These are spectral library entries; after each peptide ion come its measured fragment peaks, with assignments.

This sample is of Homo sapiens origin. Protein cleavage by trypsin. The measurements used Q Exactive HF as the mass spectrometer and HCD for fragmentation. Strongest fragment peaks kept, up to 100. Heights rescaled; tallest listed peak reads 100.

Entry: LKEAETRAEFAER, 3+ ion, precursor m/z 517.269
```
• m/z = 120.08 ab = 1.0 id = Imm-F
• m/z = 127.09 ab = 5.0
• m/z = 129.10 ab = 80.5
• m/z = 130.09 ab = 1.7
• m/z = 147.11 ab = 1.8
• m/z = 158.09 ab = 1.8 id = y1-NH3
• m/z = 173.09 ab = 1.0 id = int EA-CO
• m/z = 175.12 ab = 10.8 id = y1
• m/z = 183.08 ab = 1.9 id = int EA-H2O
• m/z = 197.17 ab = 1.7
• m/z = 200.10 ab = 2.4
• m/z = 201.09 ab = 1.7 id = int EA
• m/z = 207.45 ab = 1.0
• m/z = 225.16 ab = 1.8 id = b2-NH3
• m/z = 240.13 ab = 3.2 id = int KE-H2O
• m/z = 242.19 ab = 5.0 id = b2
• m/z = 258.14 ab = 2.6 id = int KE
• m/z = 266.11 ab = 1.9
• m/z = 283.14 ab = 4.8
• m/z = 284.12 ab = 2.7
• m/z = 286.14 ab = 2.2
• m/z = 371.23 ab = 3.2 id = b3
• m/z = 375.20 ab = 2.3 id = y3
• m/z = 382.21 ab = 2.2
• m/z = 420.22 ab = 4.3
• m/z = 473.90 ab = 5.7
• m/z = 479.58 ab = 9.4 id = y12+++
• m/z = 490.25 ab = 20.2 id = y8++
• m/z = 521.27 ab = 9.2
• m/z = 554.77 ab = 3.9 id = y9++
• m/z = 590.29 ab = 28.2 id = y10++
• m/z = 622.62 ab = 1.9
• m/z = 634.35 ab = 9.3
• m/z = 645.81 ab = 12.9 id = y11-H2O++
• m/z = 654.81 ab = 100.0 id = y11++
• m/z = 659.80 ab = 1.8
• m/z = 710.85 ab = 1.8
• m/z = 718.86 ab = 21.8 id = y12++
• m/z = 722.35 ab = 4.5 id = y6
• m/z = 724.35 ab = 2.1
• m/z = 733.42 ab = 8.9
• m/z = 787.36 ab = 2.4
• m/z = 795.87 ab = 1.7
• m/z = 1005.46 ab = 1.9
• m/z = 1134.50 ab = 2.3
```
Certainty: very strong, 99%

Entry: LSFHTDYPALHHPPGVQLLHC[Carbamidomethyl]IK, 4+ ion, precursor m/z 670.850
```
• m/z = 201.12 ab = 6.7 id = b2
• m/z = 235.12 ab = 8.5 id = int HP
• m/z = 240.10 ab = 15.2
• m/z = 246.13 ab = 7.7
• m/z = 251.10 ab = 3.5
• m/z = 251.15 ab = 7.9 id = int LH
• m/z = 252.13 ab = 6.5 id = int PPG
• m/z = 257.14 ab = 6.2 id = int FH-CO
• m/z = 258.10 ab = 6.5
• m/z = 260.20 ab = 6.9 id = y2
• m/z = 275.12 ab = 16.6 id = int HH
• m/z = 279.15 ab = 9.8 id = y4++
• m/z = 285.13 ab = 10.4 id = int FH
• m/z = 298.10 ab = 15.7 id = int HC[Carbamidomethyl]
• m/z = 323.21 ab = 16.9
• m/z = 331.11 ab = 21.6
• m/z = 335.69 ab = 10.4 id = y5++
• m/z = 351.20 ab = 17.1 id = int PPGV
• m/z = 411.18 ab = 12.6 id = int LHC[Carbamidomethyl]
• m/z = 420.23 ab = 37.0 id = y3
• m/z = 444.19 ab = 10.4
• m/z = 447.25 ab = 7.3
• m/z = 447.75 ab = 14.9 id = y7-NH3++
• m/z = 456.26 ab = 6.4 id = y7++
• m/z = 457.26 ab = 15.0 id = a4
• m/z = 466.93 ab = 6.5 id = y12+++
• m/z = 479.26 ab = 13.6 id = int PPGVQ
• m/z = 485.25 ab = 12.3 id = b4
• m/z = 487.76 ab = 6.1
• m/z = 501.76 ab = 13.6
• m/z = 524.26 ab = 8.8 id = int LLHC[Carbamidomethyl]
• m/z = 556.30 ab = 13.2 id = int PALHH
• m/z = 557.29 ab = 62.7 id = y4
• m/z = 557.61 ab = 5.6 id = b15+++
• m/z = 557.94 ab = 7.0 id = b15+++ 13C
• m/z = 559.29 ab = 8.5
• m/z = 574.32 ab = 6.2 id = y10-NH3++
• m/z = 581.31 ab = 5.8
• m/z = 581.63 ab = 7.1
• m/z = 582.83 ab = 16.8 id = y10++
• m/z = 584.06 ab = 5.3 id = y20++++
• m/z = 586.30 ab = 7.0 id = b5
• m/z = 596.30 ab = 7.0
• m/z = 600.33 ab = 5.2
• m/z = 606.34 ab = 10.1 id = y16+++
• m/z = 622.85 ab = 7.5 id = y11-NH3++
• m/z = 631.36 ab = 100.0 id = y11++
• m/z = 633.31 ab = 10.9 id = b17+++
• m/z = 641.82 ab = 11.2 id = b11++
• m/z = 661.36 ab = 6.0
• m/z = 666.60 ab = 6.3 id = p-NH3++++
• m/z = 683.32 ab = 6.3 id = b6-H2O
• m/z = 690.88 ab = 6.3
• m/z = 691.38 ab = 11.4 id = y12-NH3++
• m/z = 696.35 ab = 5.5
• m/z = 696.85 ab = 6.7
• m/z = 699.89 ab = 9.5 id = y12++
• m/z = 700.39 ab = 12.7 id = y12++ 13C
• m/z = 700.88 ab = 17.0
• m/z = 701.32 ab = 24.2 id = b6
• m/z = 705.43 ab = 6.2
• m/z = 710.35 ab = 14.5 id = b12++
• m/z = 719.36 ab = 3.5
• m/z = 731.35 ab = 32.4
• m/z = 733.05 ab = 6.8
• m/z = 736.39 ab = 37.7
• m/z = 776.38 ab = 5.8
• m/z = 778.40 ab = 5.3 id = y20+++
• m/z = 783.45 ab = 36.6 id = y6
• m/z = 785.92 ab = 48.1
• m/z = 798.38 ab = 7.7 id = b14-H2O++
• m/z = 825.46 ab = 5.3
• m/z = 835.91 ab = 13.1 id = b15++
• m/z = 836.40 ab = 17.6
• m/z = 842.48 ab = 15.2
• m/z = 846.37 ab = 11.2 id = b7-H2O
• m/z = 847.39 ab = 5.8
• m/z = 859.44 ab = 8.1
• m/z = 864.39 ab = 31.5 id = b7
• m/z = 870.97 ab = 18.1
• m/z = 871.44 ab = 6.0
• m/z = 876.44 ab = 5.3 id = b16-H2O++
• m/z = 885.45 ab = 22.2 id = b16++
• m/z = 894.48 ab = 14.6 id = y7-NH3
• m/z = 909.00 ab = 17.2 id = y16++
• m/z = 911.52 ab = 13.6 id = y7
• m/z = 935.45 ab = 11.3
• m/z = 936.44 ab = 6.7
• m/z = 949.47 ab = 22.3 id = b17++
• m/z = 1006.02 ab = 5.1 id = b18++
• m/z = 1006.52 ab = 9.0 id = b18++ 13C
• m/z = 1032.48 ab = 18.5 id = b9
• m/z = 1067.60 ab = 6.2 id = y9
• m/z = 1072.49 ab = 5.8
• m/z = 1086.57 ab = 5.8
• m/z = 1145.56 ab = 24.8 id = b10
• m/z = 1164.65 ab = 12.0 id = y10
• m/z = 1261.71 ab = 31.4 id = y11
• m/z = 1282.62 ab = 21.8 id = b11
• m/z = 1419.68 ab = 16.3 id = b12
```
Certainty: very strong, 99%

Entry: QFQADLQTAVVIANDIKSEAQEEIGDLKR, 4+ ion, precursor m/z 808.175
```
• m/z = 231.11 ab = 10.6
• m/z = 242.15 ab = 11.0 id = int LQ
• m/z = 248.14 ab = 37.8 id = a2
• m/z = 259.11 ab = 12.9 id = b2-NH3
• m/z = 276.13 ab = 28.3 id = b2
• m/z = 302.15 ab = 11.6
• m/z = 331.14 ab = 12.7
• m/z = 387.17 ab = 54.8 id = b3-NH3
• m/z = 414.20 ab = 10.6 id = int IAND
• m/z = 416.30 ab = 16.0 id = y3
• m/z = 448.72 ab = 16.7
• m/z = 457.72 ab = 17.0
• m/z = 484.24 ab = 15.5
• m/z = 493.24 ab = 35.2
• m/z = 558.58 ab = 12.7
• m/z = 571.26 ab = 12.3
• m/z = 573.23 ab = 13.4 id = b5-NH3
• m/z = 588.35 ab = 20.0 id = y5
• m/z = 606.82 ab = 11.8
• m/z = 613.31 ab = 20.1
• m/z = 701.44 ab = 12.0 id = y6
• m/z = 751.90 ab = 12.4 id = y13++
• m/z = 830.47 ab = 14.6 id = y7
• m/z = 846.39 ab = 34.5
• m/z = 913.97 ab = 12.0 id = y16-H2O++
• m/z = 922.47 ab = 14.7
• m/z = 923.47 ab = 43.6
• m/z = 958.49 ab = 91.6 id = y17++
• m/z = 971.43 ab = 33.8
• m/z = 985.48 ab = 14.1 id = b9-H2O
• m/z = 1015.03 ab = 100.0 id = y18++
• m/z = 1064.57 ab = 54.0 id = y19++
• m/z = 1065.07 ab = 87.4 id = y19++ 13C
• m/z = 1065.56 ab = 65.2
• m/z = 1084.53 ab = 15.4 id = b10-H2O
• m/z = 1114.09 ab = 60.6 id = y20++
• m/z = 1114.61 ab = 63.8
• m/z = 1149.61 ab = 12.7 id = y21++
• m/z = 1158.61 ab = 20.1 id = y10
• m/z = 1200.13 ab = 16.1 id = y22++
• m/z = 1200.64 ab = 37.3
• m/z = 1201.61 ab = 35.9 id = b11
• m/z = 1374.67 ab = 38.5 id = y12
• m/z = 1502.79 ab = 13.1 id = y13
• m/z = 1503.76 ab = 12.8
• m/z = 3233.50 ab = 12.5
```
Certainty: very strong, 99%

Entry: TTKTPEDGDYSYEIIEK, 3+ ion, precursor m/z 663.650
```
• m/z = 137.08 ab = 11.1
• m/z = 141.10 ab = 8.2
• m/z = 143.12 ab = 22.0
• m/z = 147.11 ab = 49.8 id = y1
• m/z = 155.12 ab = 15.1
• m/z = 157.10 ab = 10.4 id = b3-H2O++
• m/z = 171.11 ab = 18.0
• m/z = 173.13 ab = 14.9
• m/z = 175.09 ab = 17.2
• m/z = 175.11 ab = 15.2 id = a2
• m/z = 175.12 ab = 10.5
• m/z = 178.05 ab = 35.8
• m/z = 183.08 ab = 9.1
• m/z = 183.11 ab = 16.4
• m/z = 197.13 ab = 7.7
• m/z = 199.11 ab = 9.5
• m/z = 200.10 ab = 10.1
• m/z = 200.14 ab = 100.0
• m/z = 201.12 ab = 12.1
• m/z = 203.10 ab = 14.2 id = b2
• m/z = 216.10 ab = 9.3
• m/z = 223.11 ab = 27.2
• m/z = 226.12 ab = 15.1
• m/z = 227.10 ab = 8.3
• m/z = 228.13 ab = 27.7
• m/z = 230.15 ab = 5.2
• m/z = 240.13 ab = 15.0
• m/z = 241.08 ab = 11.8
• m/z = 242.15 ab = 13.7
• m/z = 243.13 ab = 10.8
• m/z = 244.13 ab = 10.6
• m/z = 251.10 ab = 30.6
• m/z = 258.11 ab = 13.4
• m/z = 258.14 ab = 24.8 id = y2-H2O
• m/z = 260.20 ab = 12.0
• m/z = 276.16 ab = 27.6 id = y2
• m/z = 288.20 ab = 5.4
• m/z = 293.11 ab = 13.3
• m/z = 303.37 ab = 28.1
• m/z = 310.18 ab = 13.9
• m/z = 331.20 ab = 9.5 id = b3
• m/z = 356.19 ab = 5.4
• m/z = 371.23 ab = 6.7 id = y3-H2O
• m/z = 380.14 ab = 20.2 id = int SYE
• m/z = 389.24 ab = 26.7 id = y3
• m/z = 406.20 ab = 10.6 id = int YEI
• m/z = 432.25 ab = 22.2 id = b4
• m/z = 493.23 ab = 12.1 id = int SYEI
• m/z = 502.25 ab = 6.5
• m/z = 502.32 ab = 21.4 id = y4
• m/z = 505.27 ab = 9.7
• m/z = 512.25 ab = 9.9
• m/z = 514.18 ab = 27.4 id = int PEDGD
• m/z = 540.74 ab = 20.0
• m/z = 545.30 ab = 21.1
• m/z = 551.29 ab = 9.3
• m/z = 604.34 ab = 5.2
• m/z = 615.23 ab = 11.5
• m/z = 631.37 ab = 32.4 id = y5
• m/z = 632.36 ab = 11.0
• m/z = 639.31 ab = 8.7
• m/z = 641.29 ab = 15.3
• m/z = 646.31 ab = 17.1
• m/z = 658.33 ab = 10.1
• m/z = 676.34 ab = 17.4
• m/z = 700.71 ab = 9.9
• m/z = 701.37 ab = 13.2
• m/z = 743.31 ab = 18.2
• m/z = 744.35 ab = 9.4
• m/z = 744.71 ab = 11.4
• m/z = 770.34 ab = 17.8 id = y13-H2O++
• m/z = 771.33 ab = 10.4
• m/z = 773.36 ab = 5.2 id = b7
• m/z = 779.40 ab = 8.7
• m/z = 794.43 ab = 48.0 id = y6
• m/z = 800.94 ab = 9.1
• m/z = 828.39 ab = 10.7
• m/z = 841.37 ab = 35.8
• m/z = 868.89 ab = 10.9
• m/z = 881.46 ab = 79.3 id = y7
• m/z = 883.45 ab = 11.2
• m/z = 892.45 ab = 9.9
• m/z = 892.94 ab = 12.5
• m/z = 894.43 ab = 9.9
• m/z = 923.50 ab = 10.7
• m/z = 927.40 ab = 13.2 id = b9-H2O
• m/z = 945.41 ab = 38.7 id = b9
• m/z = 952.41 ab = 16.1
• m/z = 970.42 ab = 49.9
• m/z = 991.43 ab = 5.2
• m/z = 1002.53 ab = 9.6
• m/z = 1003.49 ab = 9.8
• m/z = 1044.53 ab = 17.8 id = y8
• m/z = 1051.04 ab = 9.7
• m/z = 1055.42 ab = 11.6
• m/z = 1056.42 ab = 14.8
• m/z = 1080.47 ab = 11.9
• m/z = 1081.44 ab = 46.1
• m/z = 1098.47 ab = 33.9
• m/z = 1221.54 ab = 12.6
```
Certainty: very strong, 99%

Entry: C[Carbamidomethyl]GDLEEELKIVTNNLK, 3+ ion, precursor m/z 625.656
```
• m/z = 129.10 ab = 100.0 id = y1-H2O
• m/z = 130.09 ab = 14.1 id = y1-NH3
• m/z = 133.04 ab = 43.9 id = a1
• m/z = 144.01 ab = 9.6
• m/z = 145.04 ab = 9.2
• m/z = 147.11 ab = 23.3 id = y1
• m/z = 173.04 ab = 5.6
• m/z = 190.06 ab = 19.2 id = a2
• m/z = 201.03 ab = 14.4
• m/z = 201.12 ab = 15.5 id = int VT
• m/z = 215.14 ab = 10.5 id = int LE-CO
• m/z = 216.10 ab = 6.3 id = int TN
• m/z = 218.06 ab = 30.7 id = b2
• m/z = 229.09 ab = 5.3 id = int NN
• m/z = 229.12 ab = 9.5 id = int DL
• m/z = 241.08 ab = 10.6 id = int EE-H2O
• m/z = 242.19 ab = 20.2 id = y2-H2O
• m/z = 243.13 ab = 12.5 id = int LE
• m/z = 259.09 ab = 16.2 id = int EE
• m/z = 260.20 ab = 13.2 id = y2
• m/z = 270.18 ab = 2.9
• m/z = 286.14 ab = 3.2 id = int GDL
• m/z = 303.35 ab = 10.1
• m/z = 303.39 ab = 5.8
• m/z = 315.08 ab = 3.8 id = b3-H2O
• m/z = 316.06 ab = 12.4
• m/z = 316.15 ab = 3.1
• m/z = 330.14 ab = 7.0 id = int TNN
• m/z = 333.09 ab = 71.3 id = b3
• m/z = 358.16 ab = 3.1 id = int DLE
• m/z = 370.13 ab = 8.5 id = int EEE-H2O
• m/z = 372.18 ab = 9.8 id = int LEE
• m/z = 374.24 ab = 10.7 id = y3
• m/z = 388.14 ab = 9.8 id = int EEE
• m/z = 401.15 ab = 5.9
• m/z = 417.26 ab = 5.5
• m/z = 418.18 ab = 3.2
• m/z = 429.14 ab = 5.9
• m/z = 429.21 ab = 3.1 id = int VTNN
• m/z = 443.23 ab = 3.3 id = int TNNL
• m/z = 446.17 ab = 6.4 id = b4
• m/z = 465.29 ab = 13.3 id = y8++
• m/z = 471.26 ab = 3.1 id = y4-NH3
• m/z = 487.20 ab = 6.1 id = int DLEE
• m/z = 488.28 ab = 10.5 id = y4
• m/z = 501.22 ab = 7.2
• m/z = 521.84 ab = 6.2 id = y9++
• m/z = 522.34 ab = 6.9 id = y9++ 13C
• m/z = 525.27 ab = 3.1
• m/z = 542.30 ab = 9.1
• m/z = 546.30 ab = 2.9
• m/z = 557.20 ab = 3.2 id = b5-H2O
• m/z = 558.19 ab = 3.1
• m/z = 575.21 ab = 8.6 id = b5
• m/z = 577.35 ab = 5.8 id = y10-H2O++
• m/z = 586.36 ab = 5.7 id = y10++
• m/z = 589.33 ab = 52.9 id = y5
• m/z = 616.25 ab = 7.2
• m/z = 617.34 ab = 11.8
• m/z = 619.66 ab = 9.3 id = p-H2O+++
• m/z = 641.87 ab = 7.5 id = y11-H2O++
• m/z = 642.37 ab = 3.7 id = y11-NH3++
• m/z = 650.88 ab = 16.1 id = y11++
• m/z = 670.39 ab = 3.0 id = y6-H2O
• m/z = 673.27 ab = 3.1
• m/z = 686.25 ab = 6.6 id = b6-H2O
• m/z = 687.24 ab = 2.9
• m/z = 688.40 ab = 70.7 id = y6
• m/z = 704.26 ab = 7.5 id = b6
• m/z = 706.39 ab = 8.7 id = y12-H2O++
• m/z = 706.89 ab = 9.2 id = y12-NH3++
• m/z = 715.40 ab = 27.3 id = y12++
• m/z = 730.43 ab = 3.7
• m/z = 742.40 ab = 3.8
• m/z = 763.43 ab = 3.2 id = y13-NH3++
• m/z = 771.94 ab = 24.1 id = y13++
• m/z = 783.48 ab = 3.1 id = y7-H2O
• m/z = 784.46 ab = 3.7 id = y7-NH3
• m/z = 786.36 ab = 2.8
• m/z = 799.88 ab = 2.9 id = b14-NH3++
• m/z = 801.48 ab = 76.2 id = y7
• m/z = 815.29 ab = 3.7 id = b7-H2O
• m/z = 816.28 ab = 6.5
• m/z = 820.95 ab = 3.4 id = y14-NH3++
• m/z = 829.46 ab = 27.7 id = y14++
• m/z = 833.30 ab = 11.3 id = b7
• m/z = 849.46 ab = 3.1 id = y15-NH3++
• m/z = 857.96 ab = 34.4 id = y15++
• m/z = 858.47 ab = 42.8 id = y15++ 13C
• m/z = 929.57 ab = 31.9 id = y8
• m/z = 946.38 ab = 9.4 id = b8
• m/z = 970.51 ab = 2.8
• m/z = 987.52 ab = 6.8
• m/z = 1042.65 ab = 9.5 id = y9
• m/z = 1088.57 ab = 3.5
• m/z = 1089.55 ab = 3.3
• m/z = 1170.58 ab = 3.4
• m/z = 1171.70 ab = 2.8 id = y10
• m/z = 1172.70 ab = 3.6 id = y10 13C
• m/z = 1300.76 ab = 3.6 id = y11
```
Certainty: very strong, 99%

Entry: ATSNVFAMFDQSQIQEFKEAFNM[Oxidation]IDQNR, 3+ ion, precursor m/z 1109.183
```
• m/z = 242.11 ab = 11.7 id = b3-H2O
• m/z = 289.16 ab = 6.7 id = y2
• m/z = 301.15 ab = 23.2 id = int SNV
• m/z = 303.13 ab = 6.6 id = int TSN
• m/z = 303.37 ab = 18.9
• m/z = 350.15 ab = 6.3 id = int FAM
• m/z = 356.16 ab = 22.6 id = b4-H2O
• m/z = 361.18 ab = 7.6 id = int NVF
• m/z = 374.17 ab = 31.6 id = b4
• m/z = 402.20 ab = 10.6 id = int TSNV
• m/z = 403.20 ab = 6.5
• m/z = 410.20 ab = 6.2
• m/z = 417.22 ab = 55.7 id = y3
• m/z = 427.23 ab = 6.8
• m/z = 428.21 ab = 22.8
• m/z = 438.20 ab = 10.1
• m/z = 445.24 ab = 26.1 id = a5
• m/z = 455.23 ab = 12.2 id = b5-H2O
• m/z = 456.21 ab = 26.1 id = b5-NH3
• m/z = 457.22 ab = 6.2
• m/z = 473.24 ab = 53.1 id = b5
• m/z = 532.25 ab = 25.3 id = y4
• m/z = 575.29 ab = 10.9
• m/z = 585.27 ab = 9.0
• m/z = 602.29 ab = 8.0 id = b6-H2O
• m/z = 603.28 ab = 11.1 id = b6-NH3
• m/z = 620.30 ab = 12.3 id = b6
• m/z = 628.34 ab = 24.2
• m/z = 645.33 ab = 13.6 id = y5
• m/z = 661.30 ab = 6.8
• m/z = 673.33 ab = 7.0 id = b7-H2O
• m/z = 674.32 ab = 10.3 id = b7-NH3
• m/z = 691.34 ab = 18.8 id = b7
• m/z = 760.36 ab = 7.5
• m/z = 791.40 ab = 7.7
• m/z = 792.40 ab = 11.9
• m/z = 842.41 ab = 9.6 id = y7-CH4SO
• m/z = 906.41 ab = 17.3 id = y7
• m/z = 923.44 ab = 6.1
• m/z = 989.48 ab = 11.8 id = y8-CH4SO
• m/z = 990.47 ab = 6.8
• m/z = 1049.48 ab = 6.8
• m/z = 1053.48 ab = 16.7 id = y8
• m/z = 1057.50 ab = 11.0 id = y17++
• m/z = 1058.00 ab = 15.6 id = y17++ 13C
• m/z = 1060.52 ab = 14.7 id = y9-CH4SO
• m/z = 1081.02 ab = 6.9
• m/z = 1089.53 ab = 6.1 id = y18-CH4SO++
• m/z = 1090.03 ab = 13.0 id = y18-CH4SO++ 13C
• m/z = 1113.03 ab = 11.7 id = y18-NH3++
• m/z = 1121.54 ab = 19.7 id = y18++
• m/z = 1124.51 ab = 27.8 id = y9
• m/z = 1147.04 ab = 10.4 id = y19-CH4SO++
• m/z = 1171.03 ab = 6.1
• m/z = 1179.06 ab = 15.0 id = y19++
• m/z = 1179.54 ab = 31.0
• m/z = 1189.57 ab = 14.8 id = y10-CH4SO
• m/z = 1190.55 ab = 9.9
• m/z = 1220.59 ab = 14.7
• m/z = 1221.08 ab = 26.2
• m/z = 1238.56 ab = 8.3
• m/z = 1239.58 ab = 15.8
• m/z = 1244.59 ab = 10.3
• m/z = 1245.06 ab = 9.8
• m/z = 1252.58 ab = 29.1 id = y20++
• m/z = 1253.08 ab = 52.2 id = y20++ 13C
• m/z = 1277.58 ab = 6.5
• m/z = 1286.09 ab = 15.5 id = y21-CH4SO++
• m/z = 1286.60 ab = 28.1 id = y21-CH4SO++ 13C
• m/z = 1309.60 ab = 8.3 id = y21-NH3++
• m/z = 1313.62 ab = 7.2
• m/z = 1317.66 ab = 8.1 id = y11-CH4SO
• m/z = 1318.09 ab = 32.1 id = y21++
• m/z = 1321.62 ab = 25.2 id = y22-CH4SO++
• m/z = 1325.61 ab = 12.8
• m/z = 1326.62 ab = 23.0
• m/z = 1327.61 ab = 24.2
• m/z = 1345.61 ab = 9.6
• m/z = 1353.61 ab = 42.8 id = y22++
• m/z = 1381.66 ab = 14.9 id = y11
• m/z = 1386.64 ab = 9.4
• m/z = 1395.15 ab = 35.4 id = y23-CH4SO++
• m/z = 1418.67 ab = 15.5
• m/z = 1419.12 ab = 17.9
• m/z = 1419.59 ab = 11.6
• m/z = 1427.15 ab = 50.0 id = y23++
• m/z = 1427.65 ab = 100.0 id = b13
• m/z = 1438.69 ab = 9.6
• m/z = 1439.70 ab = 21.3
• m/z = 1440.71 ab = 31.0
• m/z = 1464.71 ab = 9.7
• m/z = 1477.18 ab = 9.3
• m/z = 1528.72 ab = 15.9 id = y12
• m/z = 1538.75 ab = 6.7
• m/z = 1539.76 ab = 8.9
• m/z = 1593.75 ab = 9.6
• m/z = 1657.75 ab = 13.4 id = y13
• m/z = 1721.81 ab = 9.0
• m/z = 1785.83 ab = 15.8 id = y14
• m/z = 1898.89 ab = 7.0 id = y15
```
Certainty: very strong, 99%